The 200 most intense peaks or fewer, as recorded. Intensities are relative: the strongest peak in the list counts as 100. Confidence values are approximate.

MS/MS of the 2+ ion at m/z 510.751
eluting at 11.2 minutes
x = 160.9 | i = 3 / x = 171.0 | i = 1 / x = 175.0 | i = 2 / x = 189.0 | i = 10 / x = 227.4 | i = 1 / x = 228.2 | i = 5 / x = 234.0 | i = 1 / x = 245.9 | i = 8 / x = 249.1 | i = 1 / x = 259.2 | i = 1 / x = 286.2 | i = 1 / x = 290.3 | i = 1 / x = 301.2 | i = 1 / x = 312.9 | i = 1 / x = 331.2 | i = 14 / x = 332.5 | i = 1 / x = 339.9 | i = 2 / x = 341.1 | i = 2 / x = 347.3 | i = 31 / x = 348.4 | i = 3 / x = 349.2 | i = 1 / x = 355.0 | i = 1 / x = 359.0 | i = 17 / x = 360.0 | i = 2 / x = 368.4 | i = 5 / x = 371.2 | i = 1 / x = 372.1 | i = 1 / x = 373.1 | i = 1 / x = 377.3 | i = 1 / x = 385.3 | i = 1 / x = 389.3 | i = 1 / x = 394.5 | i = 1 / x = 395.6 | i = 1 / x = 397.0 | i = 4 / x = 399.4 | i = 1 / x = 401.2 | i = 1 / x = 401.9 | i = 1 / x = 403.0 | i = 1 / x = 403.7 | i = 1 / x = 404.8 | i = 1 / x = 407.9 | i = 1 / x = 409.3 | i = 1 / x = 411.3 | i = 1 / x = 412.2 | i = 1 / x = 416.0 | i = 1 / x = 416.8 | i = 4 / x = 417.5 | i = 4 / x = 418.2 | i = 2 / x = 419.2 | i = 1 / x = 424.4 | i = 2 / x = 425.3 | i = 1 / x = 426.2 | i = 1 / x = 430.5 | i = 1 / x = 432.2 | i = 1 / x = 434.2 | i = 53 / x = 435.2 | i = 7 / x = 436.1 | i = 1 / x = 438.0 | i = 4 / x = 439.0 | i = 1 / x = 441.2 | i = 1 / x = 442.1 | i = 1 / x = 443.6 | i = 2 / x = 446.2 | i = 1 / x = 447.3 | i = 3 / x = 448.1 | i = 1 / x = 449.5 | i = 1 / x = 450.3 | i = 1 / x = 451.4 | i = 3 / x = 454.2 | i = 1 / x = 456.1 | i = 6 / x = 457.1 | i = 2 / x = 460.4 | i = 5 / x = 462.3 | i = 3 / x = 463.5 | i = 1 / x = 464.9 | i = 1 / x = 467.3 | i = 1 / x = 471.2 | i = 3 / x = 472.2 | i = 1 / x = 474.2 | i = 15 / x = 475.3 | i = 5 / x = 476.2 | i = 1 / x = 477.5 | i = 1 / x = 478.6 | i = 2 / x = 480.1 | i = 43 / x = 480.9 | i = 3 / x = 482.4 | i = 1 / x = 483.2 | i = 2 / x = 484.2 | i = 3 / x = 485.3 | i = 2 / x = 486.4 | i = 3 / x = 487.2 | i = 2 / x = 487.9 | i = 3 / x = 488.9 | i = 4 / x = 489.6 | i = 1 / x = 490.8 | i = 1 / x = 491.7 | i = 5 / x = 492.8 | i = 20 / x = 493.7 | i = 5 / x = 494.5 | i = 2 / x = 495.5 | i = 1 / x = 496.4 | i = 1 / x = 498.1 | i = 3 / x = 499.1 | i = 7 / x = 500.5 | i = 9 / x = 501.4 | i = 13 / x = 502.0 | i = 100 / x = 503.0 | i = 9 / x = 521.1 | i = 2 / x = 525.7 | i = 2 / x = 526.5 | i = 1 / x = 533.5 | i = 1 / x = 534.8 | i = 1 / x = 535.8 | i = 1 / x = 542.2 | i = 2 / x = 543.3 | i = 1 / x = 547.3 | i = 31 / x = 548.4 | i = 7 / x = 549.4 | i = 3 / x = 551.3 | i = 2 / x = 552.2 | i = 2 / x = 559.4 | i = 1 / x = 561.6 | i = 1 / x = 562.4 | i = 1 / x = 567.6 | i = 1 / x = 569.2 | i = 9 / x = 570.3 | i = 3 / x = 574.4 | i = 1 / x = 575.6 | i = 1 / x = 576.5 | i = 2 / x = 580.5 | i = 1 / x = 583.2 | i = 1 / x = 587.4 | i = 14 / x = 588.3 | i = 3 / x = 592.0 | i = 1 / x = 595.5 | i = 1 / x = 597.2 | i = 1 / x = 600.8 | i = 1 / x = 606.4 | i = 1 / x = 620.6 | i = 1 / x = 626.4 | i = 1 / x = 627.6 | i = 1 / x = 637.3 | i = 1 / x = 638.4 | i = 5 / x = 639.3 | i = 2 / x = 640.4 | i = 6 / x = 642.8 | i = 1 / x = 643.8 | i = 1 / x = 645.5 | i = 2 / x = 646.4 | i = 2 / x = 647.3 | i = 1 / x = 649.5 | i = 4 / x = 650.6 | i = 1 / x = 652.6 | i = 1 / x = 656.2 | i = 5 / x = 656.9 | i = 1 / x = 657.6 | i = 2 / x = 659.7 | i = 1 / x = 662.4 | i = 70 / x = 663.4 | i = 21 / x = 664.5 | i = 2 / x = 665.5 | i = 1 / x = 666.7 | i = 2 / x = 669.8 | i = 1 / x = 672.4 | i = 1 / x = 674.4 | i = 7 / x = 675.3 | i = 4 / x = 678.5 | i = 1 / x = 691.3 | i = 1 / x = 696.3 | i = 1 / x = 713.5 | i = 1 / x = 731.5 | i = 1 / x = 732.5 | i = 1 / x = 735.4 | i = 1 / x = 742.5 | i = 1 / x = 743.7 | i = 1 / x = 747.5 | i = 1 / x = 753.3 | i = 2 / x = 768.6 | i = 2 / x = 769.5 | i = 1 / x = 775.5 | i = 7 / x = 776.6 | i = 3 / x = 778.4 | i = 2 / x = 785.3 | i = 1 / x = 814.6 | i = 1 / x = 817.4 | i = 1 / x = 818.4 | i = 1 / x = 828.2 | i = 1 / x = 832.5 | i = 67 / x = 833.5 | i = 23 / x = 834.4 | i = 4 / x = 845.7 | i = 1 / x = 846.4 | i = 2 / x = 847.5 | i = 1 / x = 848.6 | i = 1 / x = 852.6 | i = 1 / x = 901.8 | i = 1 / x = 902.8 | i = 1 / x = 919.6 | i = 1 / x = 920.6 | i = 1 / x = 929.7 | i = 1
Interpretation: TSGLDLSGDR
Estimated probability: 0.99
Mods: none; Formula: C40H69N13O18; Theoretical neutral mass: 1019.4884 Da; Share of listed intensity explained: 55%; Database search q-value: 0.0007; Source protein: Iron-sulfur cluster biogenesis chaperone, mitochondrial (LEL_01046, A0A168KC58); Residues: 287-296; Measured neutral mass: 1019.487 Da; Order taken from the database: T1-S2, G3-L4, G8-R10
Peaks accounted for: 347.3 -> y3 | 434.2 -> y4 | 547.3 -> y5 | 662.4 -> y6 | 832.5 -> y8 | 416.8 -> y8++ | 189.0 -> b2 | 474.2 -> b5 | 587.4 -> b6 | 674.4 -> b7 | 228.2 -> b3-H2O | 569.2 -> b6-H2O | 331.2 -> a4 | 502.0 -> precursor-H2O++ | 435.2 -> y4 isotope | 475.3 -> b5 isotope | 548.4 -> y5 isotope | 570.3 -> b6-H2O isotope | 588.3 -> b6 isotope | 663.4 -> y6 isotope | 675.3 -> b7 isotope | 833.5 -> y8 isotope

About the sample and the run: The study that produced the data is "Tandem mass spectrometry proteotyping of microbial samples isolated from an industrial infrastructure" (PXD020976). The digesting enzyme was trypsin. Instrument for these spectra: LTQ Orbitrap. Expect fragment mass errors of up to 0.5 m/z.